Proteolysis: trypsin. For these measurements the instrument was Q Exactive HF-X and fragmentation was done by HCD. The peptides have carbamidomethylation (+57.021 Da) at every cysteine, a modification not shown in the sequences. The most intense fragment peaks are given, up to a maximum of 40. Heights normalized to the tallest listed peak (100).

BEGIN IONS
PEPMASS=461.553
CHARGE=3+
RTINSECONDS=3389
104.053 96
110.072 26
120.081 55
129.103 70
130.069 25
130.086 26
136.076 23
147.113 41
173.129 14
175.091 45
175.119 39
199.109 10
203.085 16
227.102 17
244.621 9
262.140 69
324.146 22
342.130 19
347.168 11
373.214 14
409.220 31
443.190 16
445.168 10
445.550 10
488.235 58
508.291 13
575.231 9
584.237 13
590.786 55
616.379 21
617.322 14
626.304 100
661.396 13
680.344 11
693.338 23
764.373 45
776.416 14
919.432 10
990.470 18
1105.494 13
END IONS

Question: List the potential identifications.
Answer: MAFRYPEPEDK
Posterior probability: 99%

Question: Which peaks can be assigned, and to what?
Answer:
104.05  imm(M)
120.08  imm(F)
129.10  y1-H2O
130.09  y1-NH3
136.08  imm(Y)
147.11  y1
175.09  a2
199.11  PE-CO internal
203.09  b2
227.10  PE internal
244.62  y4++
262.14  y2
342.13  PED internal
488.24  y4
590.79  y9++
626.30  y10++

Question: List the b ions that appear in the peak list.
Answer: b2.